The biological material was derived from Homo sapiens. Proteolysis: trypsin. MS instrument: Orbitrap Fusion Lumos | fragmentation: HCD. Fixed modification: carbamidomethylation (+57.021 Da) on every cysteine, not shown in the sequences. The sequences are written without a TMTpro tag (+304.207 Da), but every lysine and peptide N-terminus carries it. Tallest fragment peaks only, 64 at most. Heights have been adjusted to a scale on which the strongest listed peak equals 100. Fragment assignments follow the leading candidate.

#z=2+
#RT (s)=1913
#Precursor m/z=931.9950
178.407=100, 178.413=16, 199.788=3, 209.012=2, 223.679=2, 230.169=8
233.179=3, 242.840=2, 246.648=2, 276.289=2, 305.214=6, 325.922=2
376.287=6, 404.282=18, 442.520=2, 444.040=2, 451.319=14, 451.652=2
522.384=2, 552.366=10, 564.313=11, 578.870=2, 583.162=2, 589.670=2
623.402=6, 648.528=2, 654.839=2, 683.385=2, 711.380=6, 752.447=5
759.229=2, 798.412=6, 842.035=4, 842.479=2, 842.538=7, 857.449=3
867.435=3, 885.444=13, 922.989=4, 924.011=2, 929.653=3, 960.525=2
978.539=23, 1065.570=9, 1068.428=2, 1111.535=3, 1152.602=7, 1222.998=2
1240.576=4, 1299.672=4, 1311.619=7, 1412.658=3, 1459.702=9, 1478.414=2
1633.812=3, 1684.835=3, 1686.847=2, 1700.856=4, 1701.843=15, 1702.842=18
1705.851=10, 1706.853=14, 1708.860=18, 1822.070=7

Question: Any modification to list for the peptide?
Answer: No, nothing to report.

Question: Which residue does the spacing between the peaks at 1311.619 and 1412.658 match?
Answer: A gap of 101.039 fits threonine (T), residue mass 101.048.

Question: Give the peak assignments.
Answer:
451.319 y1
552.366 y2
623.402 y3
752.447 y4
978.539 y6
1065.570 y7
1152.602 y8
1299.672 y9
1459.702 y10
404.282 b1
564.313 b2
711.380 b3
798.412 b4
885.444 b5
1111.535 b7
1240.576 b8
1311.619 b9
1412.658 b10
960.525 y6-H2O
867.435 b5-H2O
376.287 a1
683.385 a3
857.449 a5
922.989 precursor-H2O(2+)
305.214 intact tag

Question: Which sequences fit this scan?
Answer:
1) VCFSSPEEATK, 0.99